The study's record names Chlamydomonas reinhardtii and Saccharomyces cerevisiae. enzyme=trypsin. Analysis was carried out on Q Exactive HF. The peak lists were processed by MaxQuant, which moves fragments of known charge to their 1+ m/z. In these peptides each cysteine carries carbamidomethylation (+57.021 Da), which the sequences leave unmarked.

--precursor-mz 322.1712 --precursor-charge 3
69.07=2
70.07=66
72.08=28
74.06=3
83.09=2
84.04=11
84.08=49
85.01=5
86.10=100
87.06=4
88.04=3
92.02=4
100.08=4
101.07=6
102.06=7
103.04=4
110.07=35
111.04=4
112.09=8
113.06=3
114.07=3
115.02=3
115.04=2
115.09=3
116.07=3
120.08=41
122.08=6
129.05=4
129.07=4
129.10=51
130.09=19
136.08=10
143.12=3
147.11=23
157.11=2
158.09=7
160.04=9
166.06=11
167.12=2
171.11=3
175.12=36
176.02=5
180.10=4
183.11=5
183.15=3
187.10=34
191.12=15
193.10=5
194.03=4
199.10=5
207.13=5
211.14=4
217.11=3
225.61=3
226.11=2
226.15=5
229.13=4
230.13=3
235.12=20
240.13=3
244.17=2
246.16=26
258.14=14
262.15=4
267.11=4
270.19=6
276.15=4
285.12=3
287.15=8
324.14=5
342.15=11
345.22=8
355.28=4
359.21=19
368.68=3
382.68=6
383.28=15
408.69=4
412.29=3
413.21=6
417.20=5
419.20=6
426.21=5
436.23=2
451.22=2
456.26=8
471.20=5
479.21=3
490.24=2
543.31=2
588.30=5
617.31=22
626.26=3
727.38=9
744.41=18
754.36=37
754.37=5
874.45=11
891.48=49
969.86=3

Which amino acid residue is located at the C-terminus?
Lysine (K)

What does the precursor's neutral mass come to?
Multiplying (m/z − 1.00728) by 3 gives a neutral mass of 963.492 Da.

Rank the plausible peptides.
  LPHGFHEK (prob. 0.99)

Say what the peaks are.
86.10 Imm-L/I
70.07 Imm-P
129.10 y1-H2O
84.08 Imm-K-NH3
120.08 Imm-F
754.36 y6
110.07 Imm-H
147.11 y1
617.31 y5
130.09 y1-NH3
258.14 y2-H2O
342.15 internal HGF
84.04 Imm-E-H2O
102.06 Imm-E
413.21 y3
471.20 internal GFHE
426.21 y7(2+)
417.20 y7-H2O(2+)
211.14 b2
276.15 y2
368.68 y6-H2O(2+)
479.21 internal HGFH
183.15 a2
74.06 y1(2+)